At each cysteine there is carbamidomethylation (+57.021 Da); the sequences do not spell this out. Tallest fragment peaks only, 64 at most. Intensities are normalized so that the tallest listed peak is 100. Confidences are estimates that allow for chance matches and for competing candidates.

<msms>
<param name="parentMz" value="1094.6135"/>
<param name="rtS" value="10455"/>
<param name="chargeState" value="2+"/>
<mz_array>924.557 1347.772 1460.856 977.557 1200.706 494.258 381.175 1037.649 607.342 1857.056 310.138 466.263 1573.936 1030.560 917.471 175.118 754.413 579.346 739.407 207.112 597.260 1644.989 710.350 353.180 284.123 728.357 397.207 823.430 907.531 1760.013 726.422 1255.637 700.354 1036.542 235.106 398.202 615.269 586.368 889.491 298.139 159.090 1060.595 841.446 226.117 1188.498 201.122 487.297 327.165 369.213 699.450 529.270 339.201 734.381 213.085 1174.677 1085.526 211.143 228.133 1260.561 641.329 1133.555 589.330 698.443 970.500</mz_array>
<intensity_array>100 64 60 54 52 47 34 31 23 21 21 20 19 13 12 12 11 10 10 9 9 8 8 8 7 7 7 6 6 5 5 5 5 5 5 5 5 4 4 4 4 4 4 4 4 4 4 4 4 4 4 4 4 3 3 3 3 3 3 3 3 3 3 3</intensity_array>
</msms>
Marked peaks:
y(1) +R: 175.118
y(4) +QAL: 487.297
y(5) +V: 586.368
y(6) +I: 699.450
y(8) +PQ: 924.557
y(9) +I: 1037.649
y(10) +Y: 1200.706
y(11) +F: 1347.772
y(12) +L: 1460.856
y(13) +I: 1573.936
y(14) +A: 1644.989
y(15) +D: 1760.013
y(16) +P: 1857.056
y(17)++ +P: 977.557
b(2) +SF: 235.106
b(6): 615.269
b(7) +I: 728.357
b(8) +L: 841.446
y(8)-NH3: 907.531
b(6)-H2O: 597.260
b(7)-H2O: 710.350
b(8)-H2O: 823.430
b(9)-H2O: 970.500
b(10)-H2O: 1133.555
a(2): 207.112
IP internal: 211.143
PD internal: 213.085
PQ internal: 226.117
VQ internal: 228.133
PDA internal: 284.123
PPD internal: 310.138
IPQ internal: 339.201
PPDA internal: 381.175
PDAI internal: 397.207
PPDAI internal: 494.258
PPDAIL internal: 607.342
Candidate peptides:
#1 SFPPDAILFYIPQIVQALR [secure, 99%]
PTMs: none

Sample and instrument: Sample species: Mus musculus. Experimental condition: genotype: wild type. Digested with trypsin. The mass spectrometer used was Q Exactive Plus, with HCD as the fragmentation method.